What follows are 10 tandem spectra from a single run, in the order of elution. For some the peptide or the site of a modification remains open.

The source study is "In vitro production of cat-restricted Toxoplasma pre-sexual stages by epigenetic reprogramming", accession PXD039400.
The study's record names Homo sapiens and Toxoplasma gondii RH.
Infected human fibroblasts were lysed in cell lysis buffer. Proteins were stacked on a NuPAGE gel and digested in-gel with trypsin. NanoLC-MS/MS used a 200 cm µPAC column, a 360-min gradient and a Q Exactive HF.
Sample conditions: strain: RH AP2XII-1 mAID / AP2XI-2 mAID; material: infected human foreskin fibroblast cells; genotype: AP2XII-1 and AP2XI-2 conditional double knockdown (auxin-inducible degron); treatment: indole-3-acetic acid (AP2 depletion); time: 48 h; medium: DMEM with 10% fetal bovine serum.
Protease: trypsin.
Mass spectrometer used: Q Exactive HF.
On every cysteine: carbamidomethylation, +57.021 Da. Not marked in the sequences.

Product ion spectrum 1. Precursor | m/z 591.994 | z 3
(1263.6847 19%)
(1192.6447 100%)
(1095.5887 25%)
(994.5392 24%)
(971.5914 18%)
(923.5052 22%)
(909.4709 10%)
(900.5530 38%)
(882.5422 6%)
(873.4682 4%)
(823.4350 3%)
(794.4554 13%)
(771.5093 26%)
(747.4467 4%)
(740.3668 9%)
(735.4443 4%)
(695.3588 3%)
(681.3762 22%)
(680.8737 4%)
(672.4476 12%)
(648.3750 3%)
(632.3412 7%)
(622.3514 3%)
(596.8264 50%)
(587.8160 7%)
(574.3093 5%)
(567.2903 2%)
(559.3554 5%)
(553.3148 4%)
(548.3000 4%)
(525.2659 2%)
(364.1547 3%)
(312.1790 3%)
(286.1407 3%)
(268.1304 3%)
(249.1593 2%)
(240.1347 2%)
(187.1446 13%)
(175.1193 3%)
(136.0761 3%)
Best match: TLGAAPAPTAELQQLHR
Match probability: 0.99
Lower-ranked matches: none close
Labelled peaks:
175.12	y1+
312.18	y2+
553.31	y4+
681.38	y5+
794.46	y6+
923.51	y7+
994.54	y8+
1095.59	y9+
548.30	y9++
1192.64	y10+
596.83	y10++
1263.68	y11+
632.34	y11++
680.87	y12++
587.82	y10-H2O++
187.14	a2+
240.13	int AAP

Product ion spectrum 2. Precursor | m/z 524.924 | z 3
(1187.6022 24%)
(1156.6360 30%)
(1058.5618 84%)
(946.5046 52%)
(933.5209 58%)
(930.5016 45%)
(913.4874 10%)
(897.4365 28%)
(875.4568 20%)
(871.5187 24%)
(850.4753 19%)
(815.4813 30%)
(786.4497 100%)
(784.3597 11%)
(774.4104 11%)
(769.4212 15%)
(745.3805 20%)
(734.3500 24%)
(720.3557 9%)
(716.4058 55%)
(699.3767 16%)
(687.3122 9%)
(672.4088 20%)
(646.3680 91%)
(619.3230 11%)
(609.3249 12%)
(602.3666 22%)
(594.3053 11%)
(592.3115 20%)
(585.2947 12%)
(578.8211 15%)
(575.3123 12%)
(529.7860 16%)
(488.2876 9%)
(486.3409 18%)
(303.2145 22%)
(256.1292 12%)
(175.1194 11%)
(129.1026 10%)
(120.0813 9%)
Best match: EM[Oxidation]FYDPKPNFLR
Match probability: 0.90
Lower-ranked matches: none close
Labelled peaks:
175.12	y1+
646.37	y5+
871.52	y7+
575.31	y9++
120.08	imm F
Likely co-fragmented peptide: GLVLEGADVNALDKR [z=3] - y2+ 303.21, y5+ 602.37, y6+ 716.41, y8+ 930.50, y10+ 1058.56, y11+ 1187.60

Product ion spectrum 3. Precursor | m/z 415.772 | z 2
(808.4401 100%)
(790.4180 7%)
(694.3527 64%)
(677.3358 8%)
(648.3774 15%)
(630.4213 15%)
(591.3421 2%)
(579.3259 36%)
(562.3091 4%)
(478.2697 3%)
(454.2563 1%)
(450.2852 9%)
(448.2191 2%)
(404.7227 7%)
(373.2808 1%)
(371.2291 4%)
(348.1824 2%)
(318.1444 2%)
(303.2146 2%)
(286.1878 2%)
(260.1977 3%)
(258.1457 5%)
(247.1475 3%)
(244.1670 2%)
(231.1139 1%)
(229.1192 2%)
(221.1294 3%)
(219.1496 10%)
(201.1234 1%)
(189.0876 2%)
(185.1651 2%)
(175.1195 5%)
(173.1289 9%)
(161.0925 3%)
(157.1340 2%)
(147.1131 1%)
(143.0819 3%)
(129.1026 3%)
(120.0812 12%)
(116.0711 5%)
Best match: TVGLLSIK
Match probability: 0.75
Lower-ranked matches: VTLEKLK (prob. 0.05); something unlisted (prob. 0.20)
Another sequence also explains some of the peaks.
Labelled peaks, assuming the first:
147.11	y1+
260.20	y2+
630.42	y6+
201.12	b2+
258.15	b3+
371.23	b4+
129.10	y1-H2O+
173.13	a2+

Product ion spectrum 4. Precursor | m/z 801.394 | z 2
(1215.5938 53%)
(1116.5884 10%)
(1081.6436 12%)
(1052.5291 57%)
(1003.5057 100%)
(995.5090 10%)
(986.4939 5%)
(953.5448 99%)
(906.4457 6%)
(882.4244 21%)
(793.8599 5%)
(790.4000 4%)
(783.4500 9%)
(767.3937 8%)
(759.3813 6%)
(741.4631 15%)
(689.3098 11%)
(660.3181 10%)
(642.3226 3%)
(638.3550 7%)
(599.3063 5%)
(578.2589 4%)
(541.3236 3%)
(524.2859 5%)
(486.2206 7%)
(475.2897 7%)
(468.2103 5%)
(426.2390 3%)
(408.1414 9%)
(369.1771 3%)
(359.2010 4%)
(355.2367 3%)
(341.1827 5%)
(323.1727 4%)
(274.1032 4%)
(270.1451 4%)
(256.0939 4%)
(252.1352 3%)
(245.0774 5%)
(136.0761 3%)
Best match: EGSIYGLDEYSQIK
Match probability: 0.99
Lower-ranked matches: none close
Labelled peaks:
475.29	y4+
638.36	y5+
767.39	y6+
882.42	y7+
995.51	y8+
1052.53	y9+
1215.59	y10+
274.10	b3+
256.09	b3-H2O+
369.18	b4-H2O+
408.14	int DEY
136.08	imm Y
Likely co-fragmented peptide: TDPTAIPFVGCQPAK [z=2] - b5+ 486.22, b6+ 599.31, y6+ 660.32, y7+ 759.38, y9+ 1003.51, y10+ 1116.59

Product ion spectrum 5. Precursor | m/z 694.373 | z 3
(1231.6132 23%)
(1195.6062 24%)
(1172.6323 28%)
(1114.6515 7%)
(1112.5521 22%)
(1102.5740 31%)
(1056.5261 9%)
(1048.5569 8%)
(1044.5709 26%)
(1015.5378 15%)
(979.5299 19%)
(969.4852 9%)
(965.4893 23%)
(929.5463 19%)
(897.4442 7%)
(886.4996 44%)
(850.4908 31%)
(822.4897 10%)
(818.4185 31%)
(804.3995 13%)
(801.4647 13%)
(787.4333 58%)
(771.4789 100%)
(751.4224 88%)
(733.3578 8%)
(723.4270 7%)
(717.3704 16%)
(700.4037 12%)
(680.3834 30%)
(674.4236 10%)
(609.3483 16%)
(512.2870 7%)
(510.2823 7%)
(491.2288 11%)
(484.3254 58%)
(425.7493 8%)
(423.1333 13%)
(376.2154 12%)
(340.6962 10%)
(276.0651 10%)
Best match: RNPAAVAAVESEVSTDPIVR
Match probability: 0.99
Lower-ranked matches: none close
Labelled peaks:
484.33	y4+
700.40	y6+
787.43	y7+
886.50	y8+
1015.54	y9+
1102.57	y10+
1231.61	y11+
510.28	b5+
609.35	b6+
680.38	b7+
340.70	b7++
751.42	b8+
376.22	b8++
850.49	b9+
425.75	b9++
979.53	b10+
1195.61	b12+
1048.56	b11-H2O+
723.43	a8+
Likely co-fragmented peptide: LTGADGTPPGFLLK [z=2] - y6+ 674.42, y7+ 771.48, y9+ 929.55, y10+ 1044.57, y12+ 1172.63

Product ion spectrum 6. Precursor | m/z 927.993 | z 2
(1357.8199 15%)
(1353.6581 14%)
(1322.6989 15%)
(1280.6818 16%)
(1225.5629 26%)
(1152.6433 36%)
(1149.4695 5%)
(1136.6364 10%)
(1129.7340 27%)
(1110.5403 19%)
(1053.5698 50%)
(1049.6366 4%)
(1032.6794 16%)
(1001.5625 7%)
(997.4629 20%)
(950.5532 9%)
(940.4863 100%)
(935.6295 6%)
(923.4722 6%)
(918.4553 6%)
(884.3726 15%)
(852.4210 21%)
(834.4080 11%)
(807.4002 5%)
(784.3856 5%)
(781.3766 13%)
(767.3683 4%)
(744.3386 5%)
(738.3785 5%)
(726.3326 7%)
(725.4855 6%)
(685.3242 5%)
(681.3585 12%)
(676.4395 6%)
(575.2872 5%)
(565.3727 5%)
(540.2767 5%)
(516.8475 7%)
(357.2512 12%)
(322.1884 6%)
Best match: QFADLQVLPSPQDIQR
Match probability: 0.90
Lower-ranked matches: none close
Labelled peaks:
940.49	y8+
1053.57	y9+
1152.64	y10+
1280.68	y11+
575.29	b5+
738.38	y6-H2O+
923.47	y8-NH3+
685.32	b6-H2O+
784.39	b7-H2O+

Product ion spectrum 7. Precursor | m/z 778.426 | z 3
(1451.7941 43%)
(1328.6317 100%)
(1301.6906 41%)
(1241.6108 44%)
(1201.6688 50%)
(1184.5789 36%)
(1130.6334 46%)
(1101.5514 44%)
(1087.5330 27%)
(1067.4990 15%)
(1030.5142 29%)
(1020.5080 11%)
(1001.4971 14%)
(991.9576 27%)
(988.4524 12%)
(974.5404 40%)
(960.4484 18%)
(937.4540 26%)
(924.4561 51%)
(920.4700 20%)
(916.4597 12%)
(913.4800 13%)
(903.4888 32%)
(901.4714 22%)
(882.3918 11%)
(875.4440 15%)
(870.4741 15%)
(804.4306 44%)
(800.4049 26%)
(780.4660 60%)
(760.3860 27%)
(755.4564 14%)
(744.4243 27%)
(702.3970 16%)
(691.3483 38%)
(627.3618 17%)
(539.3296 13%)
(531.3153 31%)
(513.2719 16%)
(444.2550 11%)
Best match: VDINAQQLHLAGVAVICPSSLK
Match probability: 0.90
Lower-ranked matches: none close
Labelled peaks:
531.32	y5+
691.35	y6+
804.43	y7+
903.49	y8+
974.54	y9+
1130.63	y11+
1201.67	y12+
1451.79	y14+
513.27	b5+
Likely co-fragmented peptide: DVTVTAIGIGDMFHEKHESENLYSIACDKPQQVR [z=5] - y5+ 627.36, y6+ 755.46, y8+ 1030.51, y9+ 1101.55

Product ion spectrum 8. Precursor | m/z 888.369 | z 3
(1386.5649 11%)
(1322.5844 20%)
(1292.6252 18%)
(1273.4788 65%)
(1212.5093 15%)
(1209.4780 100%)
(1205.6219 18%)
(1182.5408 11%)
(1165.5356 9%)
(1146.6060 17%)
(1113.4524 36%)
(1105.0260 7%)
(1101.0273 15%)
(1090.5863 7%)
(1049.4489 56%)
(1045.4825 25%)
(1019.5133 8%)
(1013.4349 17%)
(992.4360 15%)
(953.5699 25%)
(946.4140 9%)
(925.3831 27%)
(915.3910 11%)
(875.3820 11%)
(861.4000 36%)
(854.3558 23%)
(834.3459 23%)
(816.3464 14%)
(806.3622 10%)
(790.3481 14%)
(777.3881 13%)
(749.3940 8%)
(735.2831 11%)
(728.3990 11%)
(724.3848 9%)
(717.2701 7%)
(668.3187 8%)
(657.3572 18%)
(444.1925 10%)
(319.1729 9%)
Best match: VMCEASGVPTNMICGMACM[Oxidation]LDSGR
Match probability: 0.90
Lower-ranked matches: none close
Labelled peaks:
319.17	y3+
854.36	y7+
925.38	y8+
1113.45	y10+
1273.48	y11+
1386.56	y12+
915.39	y16++
735.28	b7+
834.35	b8+
790.35	y7-CH4SO+
992.44	y9-CH4SO+
1049.45	y10-CH4SO+
1209.48	y11-CH4SO+
717.27	b7-H2O+
816.35	b8-H2O+
444.19	int PTNM

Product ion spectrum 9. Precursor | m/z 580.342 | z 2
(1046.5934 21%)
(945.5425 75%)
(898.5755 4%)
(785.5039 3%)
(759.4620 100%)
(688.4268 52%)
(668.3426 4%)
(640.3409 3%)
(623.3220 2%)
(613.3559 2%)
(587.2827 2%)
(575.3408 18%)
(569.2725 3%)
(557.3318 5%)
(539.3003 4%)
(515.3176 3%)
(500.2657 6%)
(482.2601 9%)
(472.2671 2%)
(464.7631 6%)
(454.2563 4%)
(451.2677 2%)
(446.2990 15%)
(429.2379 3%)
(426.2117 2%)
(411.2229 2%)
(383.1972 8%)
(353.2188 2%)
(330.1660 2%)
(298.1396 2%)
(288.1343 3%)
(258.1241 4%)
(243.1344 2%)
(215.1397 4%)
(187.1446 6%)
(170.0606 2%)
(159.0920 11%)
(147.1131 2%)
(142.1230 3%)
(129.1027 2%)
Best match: LTWALESVLK
Match probability: 0.99
Lower-ranked matches: none close
Labelled peaks:
147.11	y1+
446.30	y4+
575.34	y5+
688.43	y6+
759.46	y7+
945.54	y8+
1046.59	y9+
215.14	b2+
129.10	y1-H2O+
557.33	y5-H2O+
464.76	y8-NH3++
187.14	a2+
243.13	int LE
258.12	int WA
288.13	int TW
330.17	int LES
429.24	int LESV
159.09	imm W

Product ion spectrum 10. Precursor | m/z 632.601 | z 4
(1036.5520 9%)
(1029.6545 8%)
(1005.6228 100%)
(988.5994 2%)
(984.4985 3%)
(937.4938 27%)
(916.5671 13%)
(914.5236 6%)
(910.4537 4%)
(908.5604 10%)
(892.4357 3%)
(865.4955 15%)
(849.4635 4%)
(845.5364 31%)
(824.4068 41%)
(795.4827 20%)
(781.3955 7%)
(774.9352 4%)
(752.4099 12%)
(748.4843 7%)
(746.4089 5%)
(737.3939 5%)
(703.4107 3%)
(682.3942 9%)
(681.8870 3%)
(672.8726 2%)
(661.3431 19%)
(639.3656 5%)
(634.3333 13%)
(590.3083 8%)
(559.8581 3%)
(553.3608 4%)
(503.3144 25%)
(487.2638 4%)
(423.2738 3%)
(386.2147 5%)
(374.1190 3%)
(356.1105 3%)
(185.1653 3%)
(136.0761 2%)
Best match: NHPQLAYLVEEDIPILEHLKR
Match probability: 0.99
Lower-ranked matches: none close
Labelled peaks:
553.36	y4+
682.39	y5+
795.48	y6+
908.56	y7+
1005.62	y8+
503.31	y8++
559.86	y9++
681.89	y11++
746.41	y12++
590.31	b5+
661.34	b6+
824.41	b7+
937.49	b8+
1036.55	b9+
988.60	y8-NH3+
672.87	y11-H2O++
737.39	y12-H2O++
356.11	int EED-H2O
374.12	int EED
703.41	int PILEHL
136.08	imm Y